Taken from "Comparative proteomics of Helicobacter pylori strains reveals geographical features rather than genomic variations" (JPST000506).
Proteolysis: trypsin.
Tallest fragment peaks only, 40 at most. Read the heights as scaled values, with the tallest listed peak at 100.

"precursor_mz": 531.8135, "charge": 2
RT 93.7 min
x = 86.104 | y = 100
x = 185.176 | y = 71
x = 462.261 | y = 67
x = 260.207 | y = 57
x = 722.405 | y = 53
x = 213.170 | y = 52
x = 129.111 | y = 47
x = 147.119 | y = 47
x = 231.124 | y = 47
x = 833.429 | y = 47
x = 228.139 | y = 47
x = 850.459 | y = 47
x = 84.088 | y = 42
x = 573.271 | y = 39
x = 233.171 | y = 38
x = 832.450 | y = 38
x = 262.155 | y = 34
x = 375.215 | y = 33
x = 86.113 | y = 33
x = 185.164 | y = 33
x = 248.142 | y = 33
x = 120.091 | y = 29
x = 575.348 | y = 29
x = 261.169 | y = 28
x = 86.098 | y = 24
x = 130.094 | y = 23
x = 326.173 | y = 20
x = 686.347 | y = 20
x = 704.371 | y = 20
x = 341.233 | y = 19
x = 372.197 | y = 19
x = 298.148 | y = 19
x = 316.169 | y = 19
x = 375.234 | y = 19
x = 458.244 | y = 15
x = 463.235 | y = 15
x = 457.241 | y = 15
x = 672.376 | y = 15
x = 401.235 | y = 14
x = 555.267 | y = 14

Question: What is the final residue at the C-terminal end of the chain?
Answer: Lysine, symbol K.

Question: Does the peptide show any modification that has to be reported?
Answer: The answer is no.

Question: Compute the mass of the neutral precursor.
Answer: With 1.00728 as the proton mass, (m/z − 1.00728) × 2 = 1061.612 Da.

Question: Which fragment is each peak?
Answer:
- 375.22: y3 +DLK
- 462.26: y4 +S
- 575.35: y5 +L
- 722.41: y6 +F
- 850.46: y7 +Q
- 704.37: y6-H2O
- 832.45: y7-H2O
- 833.43: y7-NH3
- 185.16: a2
- 86.10: imm(L/I)

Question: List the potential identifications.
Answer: IVQFLSDLK
Estimated confidence: confident, 99%
Other contenders: none in contention

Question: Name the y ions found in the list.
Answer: y3, y4, y5, y6 and y7.

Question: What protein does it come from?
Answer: Periplasmic protein (F7218_03260, A0A7K1NZN4, Helicobacter pylori), residues 246 to 254; it is shared, with other genes numbering 2.

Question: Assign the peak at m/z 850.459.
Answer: At m/z 850.459: y7, corresponding to the last 7 residues (QFLSDLK), charge 1+.